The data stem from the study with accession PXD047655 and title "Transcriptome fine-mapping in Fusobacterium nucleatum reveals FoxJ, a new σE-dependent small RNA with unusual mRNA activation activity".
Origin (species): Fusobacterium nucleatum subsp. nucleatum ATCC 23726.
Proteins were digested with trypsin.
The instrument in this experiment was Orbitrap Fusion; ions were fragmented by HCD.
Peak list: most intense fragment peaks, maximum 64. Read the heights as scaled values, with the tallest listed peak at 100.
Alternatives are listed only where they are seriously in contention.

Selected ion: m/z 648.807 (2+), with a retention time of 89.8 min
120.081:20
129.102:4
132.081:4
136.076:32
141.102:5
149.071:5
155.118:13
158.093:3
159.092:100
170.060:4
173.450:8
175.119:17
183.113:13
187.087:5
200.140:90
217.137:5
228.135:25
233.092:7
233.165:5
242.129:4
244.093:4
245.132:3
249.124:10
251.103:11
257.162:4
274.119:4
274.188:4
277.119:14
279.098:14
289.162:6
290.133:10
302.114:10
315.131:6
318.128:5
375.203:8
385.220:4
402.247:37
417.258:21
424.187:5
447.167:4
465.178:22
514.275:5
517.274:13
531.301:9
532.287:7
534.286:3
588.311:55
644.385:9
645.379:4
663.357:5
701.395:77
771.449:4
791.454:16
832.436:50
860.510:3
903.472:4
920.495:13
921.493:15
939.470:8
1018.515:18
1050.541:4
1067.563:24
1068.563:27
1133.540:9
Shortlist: {"YDWMIADQVR": "high, 99%"}
Molecular formula: C58H85N15O17S
Monoisotopic mass: 1295.5969 Da
Share of listed intensity explained: 54%
Cleavages seen: 9 of 9
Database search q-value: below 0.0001
Protein's organism: Fusobacterium nucleatum
Residues the ladder does not order: none
Assignments:
y1 175.12
y2 274.19
y3 402.25
y4 517.27
y5 588.31
y6 701.40
y7 832.44
y8 1018.52
y9 1133.54
b2 279.10
b3 465.18
y1-NH3 158.09
y2-NH3 257.16
y3-NH3 385.22
b3-H2O 447.17
a2 251.10
internal MI-CO 217.14
internal DQ 244.09
internal MI 245.13
internal DW-CO 274.12
internal WM-CO 290.13
internal DW 302.11
internal ADQ 315.13
internal WM 318.13
immonium Y 136.08
immonium W 159.09
Apparently also in the isolation window: NIFEFINNRK (2+, m/z 647.85): b2 228.14, b3 375.20, y3 417.26, y4 531.30, y5 644.39, y6 791.45, y7 920.50, y8 1067.56